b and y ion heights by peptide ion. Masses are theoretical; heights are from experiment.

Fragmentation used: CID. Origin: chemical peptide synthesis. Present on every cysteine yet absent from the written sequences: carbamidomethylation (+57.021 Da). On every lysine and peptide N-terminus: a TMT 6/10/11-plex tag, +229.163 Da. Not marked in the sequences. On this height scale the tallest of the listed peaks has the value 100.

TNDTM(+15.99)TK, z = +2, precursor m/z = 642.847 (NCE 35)
331.2179 4 b1
376.2757 11 y1
445.2608 7 b2
477.3234 4 y2
477.7418 1 y6²⁺
560.2878 100 b3
624.3588 46 y3
661.3354 46 b4
725.4065 58 y4
808.3708 4 b5
840.4334 5 y5
909.4185 3 b6
954.4764 6 y6

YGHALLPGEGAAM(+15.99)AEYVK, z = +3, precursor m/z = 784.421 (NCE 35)
294.1606 4 b3²⁺
329.6791 8 b4²⁺
376.2757 47 y1
384.2287 1 y4²⁺
386.2212 11 b5²⁺
393.2336 2 b1
419.7472 2 y5²⁺
442.7632 11 b6²⁺
450.2550 3 b2
475.3441 32 y2
491.2896 3 b7²⁺
493.2649 4 y6²⁺
519.8004 7 b8²⁺
528.7835 2 y7²⁺
564.3021 3 y8²⁺
584.3217 8 b9²⁺
587.3139 7 b3
592.8128 2 y9²⁺
612.8323 9 b10²⁺
638.4075 40 y3
648.3509 29 b11²⁺
657.3340 5 y10²⁺
658.3510 7 b4
683.8694 37 b12²⁺
685.8448 4 y11²⁺
734.3712 75 y12²⁺
757.3871 57 b13²⁺
767.4501 38 y4
771.4351 18 b5
790.9132 5 y13²⁺
792.9057 12 b14²⁺
838.4872 32 y5
847.4553 2 y14²⁺
857.4270 70 b15²⁺
882.9738 4 y15²⁺
884.5192 100 b6
938.9587 73 b16²⁺
951.5032 5 y16²⁺
980.0140 5 y17²⁺
981.5719 2 b7
985.5226 17 y6
988.4929 87 b17²⁺
1038.5934 6 b8
1056.5597 13 y7
1127.5968 4 y8
1167.6360 6 b9
1184.6183 7 y9
1224.6575 2 b10
1295.6946 4 b11
1313.6609 1 y10
1366.7317 5 b12
1370.6824 2 y11
1467.7351 8 y12

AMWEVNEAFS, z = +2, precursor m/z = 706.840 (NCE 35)
253.1183 21 y2
324.1554 11 y3
432.2478 5 b2
453.1980 5 y4
567.2409 16 y5
618.3271 21 b3
666.3093 11 y6
747.3697 11 b4
795.3519 5 y7
846.4381 37 b5
960.4811 11 b6
981.4312 5 y8
1089.5237 32 b7
1160.5608 100 b8

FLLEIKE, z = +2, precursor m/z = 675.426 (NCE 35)
377.2386 73 b1
430.7682 3 y5²⁺
487.3102 4 y6²⁺
490.3227 74 b2
505.3183 51 y2
601.8993 79 b6²⁺
603.4067 63 b3
618.4024 100 y3
732.4493 80 b4
747.4450 64 y4
845.5334 35 b5
860.5291 80 y5
973.6131 70 y6